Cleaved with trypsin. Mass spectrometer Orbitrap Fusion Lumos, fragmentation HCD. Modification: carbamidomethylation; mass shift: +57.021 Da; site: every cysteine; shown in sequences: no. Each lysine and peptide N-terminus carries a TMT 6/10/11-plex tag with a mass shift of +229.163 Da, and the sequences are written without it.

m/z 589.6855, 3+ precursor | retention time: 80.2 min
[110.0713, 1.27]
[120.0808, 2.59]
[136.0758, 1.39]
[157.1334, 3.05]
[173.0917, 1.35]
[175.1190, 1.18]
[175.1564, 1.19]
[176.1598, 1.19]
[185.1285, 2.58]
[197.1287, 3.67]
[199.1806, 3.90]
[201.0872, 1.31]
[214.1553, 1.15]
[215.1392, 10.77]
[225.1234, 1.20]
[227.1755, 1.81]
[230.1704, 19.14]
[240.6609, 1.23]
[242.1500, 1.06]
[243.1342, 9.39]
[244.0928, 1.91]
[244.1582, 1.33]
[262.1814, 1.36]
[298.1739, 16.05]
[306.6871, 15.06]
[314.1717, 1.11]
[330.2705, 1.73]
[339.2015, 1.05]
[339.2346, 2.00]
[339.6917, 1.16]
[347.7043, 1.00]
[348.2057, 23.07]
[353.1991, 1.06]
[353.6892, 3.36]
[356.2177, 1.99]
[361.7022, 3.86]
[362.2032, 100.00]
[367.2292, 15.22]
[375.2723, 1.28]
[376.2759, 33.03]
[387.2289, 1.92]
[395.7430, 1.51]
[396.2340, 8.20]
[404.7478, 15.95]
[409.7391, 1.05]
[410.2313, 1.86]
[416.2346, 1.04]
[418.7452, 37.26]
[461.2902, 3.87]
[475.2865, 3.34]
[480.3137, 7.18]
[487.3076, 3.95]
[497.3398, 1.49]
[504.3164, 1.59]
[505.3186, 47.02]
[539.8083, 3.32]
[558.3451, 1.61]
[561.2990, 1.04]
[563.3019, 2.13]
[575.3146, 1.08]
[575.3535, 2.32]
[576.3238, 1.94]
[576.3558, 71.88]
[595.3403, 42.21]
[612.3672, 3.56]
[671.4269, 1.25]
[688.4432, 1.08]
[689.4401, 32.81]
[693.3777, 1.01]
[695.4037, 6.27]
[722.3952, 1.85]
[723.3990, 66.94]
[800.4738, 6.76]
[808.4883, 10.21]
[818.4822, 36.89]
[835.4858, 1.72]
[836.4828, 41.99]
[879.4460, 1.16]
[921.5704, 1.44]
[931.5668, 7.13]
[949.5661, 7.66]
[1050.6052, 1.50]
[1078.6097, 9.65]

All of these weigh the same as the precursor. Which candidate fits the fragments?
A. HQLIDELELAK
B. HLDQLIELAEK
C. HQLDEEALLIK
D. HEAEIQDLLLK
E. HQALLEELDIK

Candidate B, HLDQLIELAEK.

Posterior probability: 0.99
Peak labels: y(1) (376.2759), y(2) (505.3186), y(3) (576.3558), y(4) (689.4401), y(5) (818.4822), y(6) (931.5668), b(1) (367.2292), b(2) (480.3137), b(2)^2+ (240.6609), b(3) (595.3403), b(3)^2+ (298.1739), b(4) (723.3990), b(4)^2+ (362.2032), b(5) (836.4828), b(5)^2+ (418.7452), b(6) (949.5661), b(6)^2+ (475.2865), b(7) (1078.6097), b(7)^2+ (539.8083), y(2)-H2O (487.3076), y(2)-H2O^2+ (244.1582), y(3)-H2O (558.3451), y(4)-H2O (671.4269), y(5)-H2O (800.4738), b(4)-H2O^2+ (353.1991), b(4)-NH3^2+ (353.6892), b(5)-NH3^2+ (410.2313), a(1) (339.2346), a(4) (695.4037), a(5) (808.4883), a(6) (921.5704), a(7) (1050.6052), internal LA-CO (157.1334), internal AE-CO (173.0917), internal LA (185.1285), internal LI-CO (199.1806), internal AE (201.0872), internal QL-CO (214.1553), internal IE-CO (215.1392), internal IE-H2O (225.1234), internal LI (227.1755), internal QL (242.1500), internal IE (243.1342), internal DQ (244.0928), internal ELA (314.1717), internal LIE (356.2177), H immonium (110.0713), whole tag (230.1704)